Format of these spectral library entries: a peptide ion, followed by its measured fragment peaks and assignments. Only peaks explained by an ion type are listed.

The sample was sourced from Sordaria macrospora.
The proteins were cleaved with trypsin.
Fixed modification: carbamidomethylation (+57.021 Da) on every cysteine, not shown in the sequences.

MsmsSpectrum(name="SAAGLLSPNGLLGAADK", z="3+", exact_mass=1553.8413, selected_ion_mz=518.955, mzs=np.array([129.1018,143.1176,147.1124,159.0762,171.1129,212.1023,230.1127,242.1493,262.1393,269.1238,287.1331,333.1759,356.1547,382.2081,400.2174,404.2122,461.2349,478.2643,574.3187,582.3250,687.4026,744.4251,858.4657,868.4470,937.5114,938.4843,955.5189,1042.5570]), intensities=np.array([12,11,14,52,11,21,11,24,20,27,13,20,10,24,22,12,100,14,89,11,14,36,30,14,11,10,37,16]), ann=["y1-H2O","int(GL-CO)","y1","b2","int(GL)","b3-H2O","b3","int(AGL)","y2","b4-H2O","b4","y3","int(SPNG)","b5-H2O","b5","y4","y5","y10²⁺","y6","b7-H2O","y7","y8","y9","b10","y10-H2O","y10-NH3","y10","y11"])
Estimated confidence: 0.99

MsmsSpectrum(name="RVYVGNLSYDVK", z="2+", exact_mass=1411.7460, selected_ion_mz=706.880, mzs=np.array([129.1023,130.0865,136.0757,147.1129,173.1282,183.1131,201.1241,228.1715,246.1810,251.1026,279.0972,361.2082,366.1295,419.2388,479.2163,518.3110,524.2701,611.3035,689.3743,774.4648,802.4558,871.4794,872.4620,889.4888,1052.5510,1150.5437,1167.5793,1266.6532]), intensities=np.array([14,10,10,23,1,3,1,3,31,1,4,5,5,1,1,5,3,3,10,6,10,7,2,11,8,7,100,14]), ann=["y1-H2O","y1-NH3","Imm-Y","y1","int(LS-CO)","int(LS-H2O)","int(LS)","y2-H2O","y2","int(SY)","int(YD)","y3","int(SYD)","b3","int(LSYD)","b4","y4","y5","b6","a7","b7","b8-H2O","b8-NH3","b8","b9","b10-NH3","b10","b11"])
Estimated confidence: 0.99

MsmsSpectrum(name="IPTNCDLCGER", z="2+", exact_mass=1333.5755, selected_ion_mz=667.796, mzs=np.array([171.1129,175.1196,181.0979,183.1496,199.1077,211.1440,216.0983,295.1412,313.1508,361.1840,455.1826,512.2036,521.2147,562.7249,588.2061,602.2493,602.7397,611.2535,634.2981,659.2838,701.2893,749.3247,909.3524,1006.3737,1023.3998,1106.4387,1107.4248,1124.4470,1221.4978]), intensities=np.array([12,8,2,10,13,8,2,4,4,8,3,3,16,2,5,6,8,100,24,3,4,19,31,5,52,6,3,64,22]), ann=["int(PT-CO)","y1","int(PT-H2O)","a2","int(PT)","b2","int(TN)","int(PTN-H2O)","int(PTN)","y3","y7²⁺","y8²⁺","y4","y9²⁺","int(PTNCD)","y10-H2O²⁺","y10-NH3²⁺","y10²⁺","y5","parent-NH3²⁺","b6","y6","y7","y8-NH3","y8","y9-H2O","y9-NH3","y9","y10"])
Estimated confidence: 0.99